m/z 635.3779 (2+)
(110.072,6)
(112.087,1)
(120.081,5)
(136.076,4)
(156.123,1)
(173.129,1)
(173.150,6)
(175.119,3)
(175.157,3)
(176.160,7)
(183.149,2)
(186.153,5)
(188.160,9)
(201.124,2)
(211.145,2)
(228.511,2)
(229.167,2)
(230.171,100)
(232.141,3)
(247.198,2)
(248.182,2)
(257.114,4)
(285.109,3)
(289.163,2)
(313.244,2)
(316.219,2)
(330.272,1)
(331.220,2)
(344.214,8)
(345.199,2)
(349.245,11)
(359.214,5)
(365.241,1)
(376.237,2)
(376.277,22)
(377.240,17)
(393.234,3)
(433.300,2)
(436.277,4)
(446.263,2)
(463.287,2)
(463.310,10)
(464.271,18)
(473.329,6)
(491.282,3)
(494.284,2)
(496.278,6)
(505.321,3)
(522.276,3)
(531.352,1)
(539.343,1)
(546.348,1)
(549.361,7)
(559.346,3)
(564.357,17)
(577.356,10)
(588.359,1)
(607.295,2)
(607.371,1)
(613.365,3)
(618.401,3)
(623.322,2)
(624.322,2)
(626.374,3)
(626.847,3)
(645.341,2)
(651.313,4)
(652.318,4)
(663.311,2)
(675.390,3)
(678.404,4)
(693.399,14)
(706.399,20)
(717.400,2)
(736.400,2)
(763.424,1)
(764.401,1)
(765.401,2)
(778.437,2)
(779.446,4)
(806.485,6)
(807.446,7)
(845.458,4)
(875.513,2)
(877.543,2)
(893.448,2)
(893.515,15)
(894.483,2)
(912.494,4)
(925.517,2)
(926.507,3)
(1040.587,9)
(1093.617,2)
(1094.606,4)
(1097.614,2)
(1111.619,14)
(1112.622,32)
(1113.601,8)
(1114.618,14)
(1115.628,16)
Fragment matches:
m/z 120.08: imm(F)
m/z 230.17: cleaved tag
m/z 349.25: a1
m/z 376.28: y1
m/z 377.24: b1
m/z 436.28: a2
m/z 446.26: b2-H2O
m/z 463.31: y2
m/z 464.27: b2
m/z 546.35: y3-H2O
m/z 549.36: a3
m/z 559.35: b3-H2O
m/z 564.36: y3
m/z 577.36: b3
m/z 626.37: precursor-H2O 2+
m/z 675.39: y4-H2O
m/z 678.40: a4
m/z 693.40: y4
m/z 706.40: b4
m/z 806.49: y5
m/z 807.45: b5
m/z 875.51: y6-H2O
m/z 893.52: y6
m/z 894.48: b6
Putative peptide: [+229.1629]-FSIETSK[+229.1629] - very strong, 99%
PTMs: a TMT 6/10/11-plex tag on the N-terminus and a TMT 6/10/11-plex tag on K7
Precursor mass error: +2.4 ppm
Explained intensity: 51%
Cleavages seen: 6 of 6
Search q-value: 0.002
From protein: Succinate--CoA ligase [ADP-forming] subunit beta, mitochondrial (LSC2, P53312)
Residues: 184-190

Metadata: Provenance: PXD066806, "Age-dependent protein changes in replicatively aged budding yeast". The sample was prepared from Saccharomyces cerevisiae. Nuclei isolated with a kit, bead-beaten in urea buffer, reduced, alkylated, methanol/chloroform precipitated, trypsin digested, C18 desalted, TMT labelled and pooled; nano C18 LC, 2 h gradient, Q Exactive HF-X, HCD MS2. The peptides result from digestion with trypsin.